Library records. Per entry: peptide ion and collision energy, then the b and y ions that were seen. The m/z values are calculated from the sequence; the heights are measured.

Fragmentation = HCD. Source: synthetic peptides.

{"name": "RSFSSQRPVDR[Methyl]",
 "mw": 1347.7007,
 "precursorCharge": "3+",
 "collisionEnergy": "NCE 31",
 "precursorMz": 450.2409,
 "peak_list": [[189.135, 649, "y1"], [244.140, 30, "b2"], [250.645, 200, "y4^2"], [304.162, 70, "y2"], [328.696, 20, "y5^2"], [391.209, 90, "b3"], [392.725, 50, "y6^2"], [403.230, 50, "y3"], [425.220, 400, "b7^2"], [436.241, 60, "y7^2"], [478.241, 150, "b4"], [479.757, 60, "y8^2"], [500.283, 999, "y4"], [523.281, 70, "b9^2"], [553.291, 190, "y9^2"], [565.273, 150, "b5"], [580.794, 839, "b10^2"], [596.807, 509, "y10^2"], [693.331, 130, "b6"]]}

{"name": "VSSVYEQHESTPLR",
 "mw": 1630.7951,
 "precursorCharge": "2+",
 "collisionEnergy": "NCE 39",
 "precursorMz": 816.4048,
 "peak_list": [[175.119, 673, "y1"], [187.108, 428, "b2"], [274.140, 387, "b3"], [288.203, 41, "y2"], [373.208, 61, "b4"], [385.256, 754, "y3"], [420.222, 306, "y7^2"], [484.251, 41, "y8^2"], [486.303, 245, "y4"], [530.241, 102, "b9^2"], [548.773, 41, "y9^2"], [573.336, 999, "y5"], [630.304, 163, "y10^2"], [665.314, 41, "b6"], [679.839, 41, "y11^2"], [702.378, 836, "y6"], [723.355, 20, "y12^2"], [766.871, 41, "y13^2"], [793.373, 20, "b7"], [839.437, 938, "y7"], [930.432, 20, "b8"], [967.496, 591, "y8"], [1059.474, 20, "b9"], [1096.538, 632, "y9"], [1259.601, 775, "y10"], [1358.670, 82, "y11"], [1445.702, 102, "y12"], [1532.734, 61, "y13"]]}

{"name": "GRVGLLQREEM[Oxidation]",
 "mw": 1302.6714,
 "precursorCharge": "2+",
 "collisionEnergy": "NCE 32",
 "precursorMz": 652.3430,
 "peak_list": [[166.053, 333, "y1"], [214.130, 333, "b2"], [440.777, 333, "b8^2"], [483.304, 166, "b5"], [505.299, 333, "b9^2"], [569.820, 999, "b10^2"], [596.388, 333, "b6"], [724.446, 333, "b7"], [991.488, 166, "y8"], [1090.556, 166, "y9"]]}

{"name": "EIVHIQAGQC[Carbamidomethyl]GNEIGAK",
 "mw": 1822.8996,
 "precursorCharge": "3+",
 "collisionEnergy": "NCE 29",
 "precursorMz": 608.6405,
 "peak_list": [[147.113, 90, "y1"], [218.150, 30, "y2"], [243.134, 50, "b2"], [275.171, 330, "y3"], [360.706, 30, "b6^2"], [388.255, 150, "y4"], [424.700, 190, "y8^2"], [479.261, 130, "b4"], [517.298, 90, "y5"], [552.759, 50, "y11^2"], [568.779, 50, "b10^2"], [592.345, 120, "b5"], [631.341, 130, "y6"], [688.362, 909, "y7"], [718.833, 30, "b13^2"], [720.404, 150, "b6"], [741.860, 30, "y14^2"], [791.441, 210, "b7"], [848.393, 999, "y8"], [976.521, 200, "b9"], [1033.473, 90, "y10"], [1104.510, 40, "y11"]]}

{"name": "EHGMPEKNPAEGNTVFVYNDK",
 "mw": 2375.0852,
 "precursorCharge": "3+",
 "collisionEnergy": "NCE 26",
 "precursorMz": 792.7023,
 "peak_list": [[147.113, 71, "y1"], [262.140, 107, "y2"], [267.109, 731, "b2"], [324.130, 339, "b3"], [376.183, 196, "y3"], [455.171, 428, "b4"], [462.206, 71, "b8^2"], [510.732, 71, "b9^2"], [539.246, 446, "y4"], [546.251, 250, "b10^2"], [552.224, 18, "b5"], [610.772, 321, "b11^2"], [638.314, 268, "y5"], [639.283, 178, "b12^2"], [681.266, 71, "b6"], [696.304, 89, "b13^2"], [727.352, 392, "y13^2"], [746.828, 285, "b14^2"], [784.373, 125, "y14^2"], [785.383, 963, "y6"], [796.362, 196, "b15^2"], [809.361, 71, "b7"], [848.420, 71, "y15^2"], [869.896, 107, "b16^2"], [884.451, 392, "y7"], [919.431, 89, "b17^2"], [923.404, 89, "b8"], [961.468, 999, "y17^2"], [985.499, 214, "y8"], [1000.962, 36, "b18^2"], [1026.988, 89, "y18^2"], [1055.499, 589, "y19^2"], [1099.542, 143, "y9"], [1156.563, 428, "y10"], [1220.536, 18, "b11"], [1285.606, 285, "y11"], [1453.696, 107, "y13"]]}

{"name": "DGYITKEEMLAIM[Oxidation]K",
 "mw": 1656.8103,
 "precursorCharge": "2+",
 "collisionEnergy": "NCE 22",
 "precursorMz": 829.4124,
 "peak_list": [[147.113, 140, "y1"], [294.148, 639, "y2"], [336.119, 470, "b3"], [407.232, 310, "y3"], [449.203, 190, "b4"], [478.269, 420, "y4"], [550.251, 180, "b5"], [591.353, 80, "y5"], [605.315, 170, "y10^2"], [626.300, 80, "b11^2"], [661.857, 250, "y11^2"], [678.346, 80, "b6"], [682.842, 70, "b12^2"], [722.394, 190, "y6"], [771.899, 999, "y13^2"], [807.388, 460, "b7"], [851.437, 90, "y7"], [936.431, 100, "b8"], [980.479, 400, "y8"], [1067.471, 150, "b9"], [1108.574, 230, "y9"], [1180.555, 230, "b10"], [1209.622, 360, "y10"], [1251.593, 320, "b11"], [1364.677, 240, "b12"]]}

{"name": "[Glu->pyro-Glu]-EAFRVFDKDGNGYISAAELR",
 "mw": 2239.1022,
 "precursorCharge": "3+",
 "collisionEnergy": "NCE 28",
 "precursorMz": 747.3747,
 "peak_list": [[175.119, 150, "y1"], [288.203, 260, "y2"], [417.246, 30, "y3"], [486.246, 80, "b4"], [488.283, 140, "y4"], [545.769, 340, "b9^2"], [559.320, 230, "y5"], [574.280, 100, "b10^2"], [585.314, 120, "b5"], [631.302, 150, "b11^2"], [633.310, 20, "y12^2"], [646.352, 999, "y6"], [659.812, 50, "b12^2"], [697.357, 150, "y13^2"], [732.383, 340, "b6"], [754.871, 50, "y14^2"], [759.436, 759, "y7"], [797.886, 90, "b14^2"], [841.402, 30, "b15^2"], [847.410, 410, "b7"], [922.499, 160, "y8"], [975.505, 150, "b8"], [976.961, 60, "b18^2"], [979.521, 220, "y9"], [1090.532, 70, "b9"], [1093.564, 50, "y10"], [1150.585, 170, "y11"], [1265.612, 50, "y12"]]}